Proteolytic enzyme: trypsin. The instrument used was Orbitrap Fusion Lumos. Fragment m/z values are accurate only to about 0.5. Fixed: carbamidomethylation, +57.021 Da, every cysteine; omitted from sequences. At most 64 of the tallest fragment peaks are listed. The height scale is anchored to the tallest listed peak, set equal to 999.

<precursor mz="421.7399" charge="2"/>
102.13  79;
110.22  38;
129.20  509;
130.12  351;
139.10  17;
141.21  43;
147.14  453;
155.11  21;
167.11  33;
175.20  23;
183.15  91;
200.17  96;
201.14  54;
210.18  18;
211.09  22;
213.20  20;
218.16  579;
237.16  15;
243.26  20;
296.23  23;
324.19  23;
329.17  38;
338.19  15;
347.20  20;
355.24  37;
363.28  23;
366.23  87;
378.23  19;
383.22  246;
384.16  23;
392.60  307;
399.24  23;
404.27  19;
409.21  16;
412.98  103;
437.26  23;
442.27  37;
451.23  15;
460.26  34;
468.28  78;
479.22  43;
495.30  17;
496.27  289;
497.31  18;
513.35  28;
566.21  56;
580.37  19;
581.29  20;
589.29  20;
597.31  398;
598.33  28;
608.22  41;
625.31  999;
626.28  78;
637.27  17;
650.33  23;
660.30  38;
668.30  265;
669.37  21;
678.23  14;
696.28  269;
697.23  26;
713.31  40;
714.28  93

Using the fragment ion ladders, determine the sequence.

The precursor has m/z 421.7399 and charge 2+, which gives a neutral mass of 841.465 Da.

y ladder as read from the C-terminus, with water plus a proton (19.018) as the base:
y1 147.14: +128.12 = K/Q
y2 218.16: +71.02 = A
y3 347.20: +129.04 = E
y4 460.26: +113.06 = L/I
y5 589.29: +129.03 = E
y6 660.30: +71.01 = A
From the last y ion to the whole peptide (MH+): 182.17 = a stretch of undetermined residues

Reading the b ions from the N-terminus, with a proton (1.007) as the start:
b ion 183.15: +182.14 = a stretch of undetermined residues
b ion 383.22: +200.07 = a gap, perhaps A + E, or L/I + S, or T + V
b ion 496.27: +113.05 = L/I
b ion 625.31: +129.04 = E
b ion 696.28: +70.97 = A
Gap between the last b ion and the whole peptide (MH+, less water): 128.18 = K/Q

Partial sequence: [182.14 Da]AELEA(K/Q). I and L are not distinguished.

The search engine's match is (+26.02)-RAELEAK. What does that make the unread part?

182.14: (+26.02)-R, 182.117 by calculation
Its calculated mass is 841.466 Da, and the precursor gives 841.465.

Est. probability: 85%
Matched peaks: 129.20 (y1-H2O) | 147.14 (y1) | 155.11 (a1) | 183.15 (b1) | 200.17 (y2-H2O) | 218.16 (y2) | 329.17 (y3-H2O) | 347.20 (y3) | 355.24 (a3) | 366.23 (b3-NH3) | 383.22 (b3) | 384.16 (b3 isotope) | 412.98 (prec-H2O^2+) | 442.27 (y4-H2O) | 460.26 (y4) | 468.28 (a4) | 479.22 (b4-NH3) | 496.27 (b4) | 497.31 (b4 isotope) | 589.29 (y5) | 608.22 (b5-NH3) | 625.31 (b5) | 626.28 (b5 isotope) | 660.30 (y6) | 668.30 (a6) | 696.28 (b6) | 697.23 (b6 isotope)